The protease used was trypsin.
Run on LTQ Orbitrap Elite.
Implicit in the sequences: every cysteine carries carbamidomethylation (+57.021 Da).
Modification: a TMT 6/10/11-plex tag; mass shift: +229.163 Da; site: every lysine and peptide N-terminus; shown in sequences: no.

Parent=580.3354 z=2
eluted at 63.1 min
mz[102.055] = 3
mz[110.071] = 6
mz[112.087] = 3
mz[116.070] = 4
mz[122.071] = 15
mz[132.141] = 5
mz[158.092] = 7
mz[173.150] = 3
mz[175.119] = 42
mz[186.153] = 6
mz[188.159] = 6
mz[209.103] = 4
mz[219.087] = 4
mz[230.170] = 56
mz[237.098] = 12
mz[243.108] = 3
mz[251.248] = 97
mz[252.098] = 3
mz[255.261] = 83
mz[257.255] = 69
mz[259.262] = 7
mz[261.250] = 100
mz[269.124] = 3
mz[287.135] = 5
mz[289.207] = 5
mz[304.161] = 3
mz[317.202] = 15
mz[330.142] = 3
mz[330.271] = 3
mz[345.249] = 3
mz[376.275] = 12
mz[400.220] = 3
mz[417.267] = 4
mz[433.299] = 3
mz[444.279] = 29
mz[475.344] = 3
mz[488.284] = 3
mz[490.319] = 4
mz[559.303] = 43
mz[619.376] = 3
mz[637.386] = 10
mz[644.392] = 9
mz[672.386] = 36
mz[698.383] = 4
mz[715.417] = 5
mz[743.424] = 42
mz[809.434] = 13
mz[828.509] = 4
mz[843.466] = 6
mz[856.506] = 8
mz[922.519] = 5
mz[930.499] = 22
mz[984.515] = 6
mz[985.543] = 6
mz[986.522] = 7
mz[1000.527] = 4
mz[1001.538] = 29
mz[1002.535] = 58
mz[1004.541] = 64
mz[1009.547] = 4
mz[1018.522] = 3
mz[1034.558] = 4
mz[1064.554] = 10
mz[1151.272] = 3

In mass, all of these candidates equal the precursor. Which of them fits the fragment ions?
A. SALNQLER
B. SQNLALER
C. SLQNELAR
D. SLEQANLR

(B)
Matched b and y fragment ions: 7 for A, 10 for B, 6 for C and 4 for D.

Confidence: 99%
Interpreted peaks:
102.06,immonium E
112.09,immonium R-NH3
158.09,y1-NH3+
175.12,y1+
230.17,intact tag
287.14,y2-NH3+
289.21,a1+
304.16,y2+
317.20,b1+
400.22,y3-NH3+
417.27,a2+
488.28,y4+
559.30,b3+
644.39,a4+
672.39,b4+
698.38,y6-NH3+
743.42,b5+
828.51,a6+
843.47,y7+
856.51,b6+
985.54,b7+